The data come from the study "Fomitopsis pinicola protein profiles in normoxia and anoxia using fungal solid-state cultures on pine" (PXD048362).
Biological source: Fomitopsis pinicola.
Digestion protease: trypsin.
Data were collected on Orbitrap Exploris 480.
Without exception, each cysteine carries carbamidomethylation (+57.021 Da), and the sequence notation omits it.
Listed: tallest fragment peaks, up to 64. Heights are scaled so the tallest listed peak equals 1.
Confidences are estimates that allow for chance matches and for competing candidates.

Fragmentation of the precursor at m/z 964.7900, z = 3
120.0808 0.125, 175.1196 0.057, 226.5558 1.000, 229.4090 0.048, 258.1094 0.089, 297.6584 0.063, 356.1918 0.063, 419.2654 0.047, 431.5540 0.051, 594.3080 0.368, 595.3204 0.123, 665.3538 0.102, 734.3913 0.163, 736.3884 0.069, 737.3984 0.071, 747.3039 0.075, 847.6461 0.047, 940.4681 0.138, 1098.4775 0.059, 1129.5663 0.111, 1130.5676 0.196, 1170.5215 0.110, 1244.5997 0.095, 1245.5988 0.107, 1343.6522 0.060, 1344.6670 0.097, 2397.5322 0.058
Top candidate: STSPALGALGFSQSVDGFDDGFAAPGGHAR (prob. 60%)
Ion assignments:
m/z 120.0808: F immonium
m/z 175.1196: y1+
m/z 258.1094: b3-H2O+
m/z 297.6584: y6++
m/z 594.3080: y6+
m/z 665.3538: y7+
m/z 736.3884: y8+
m/z 940.4681: y10+
m/z 1170.5215: y12+
m/z 1343.6522: y28-H2O++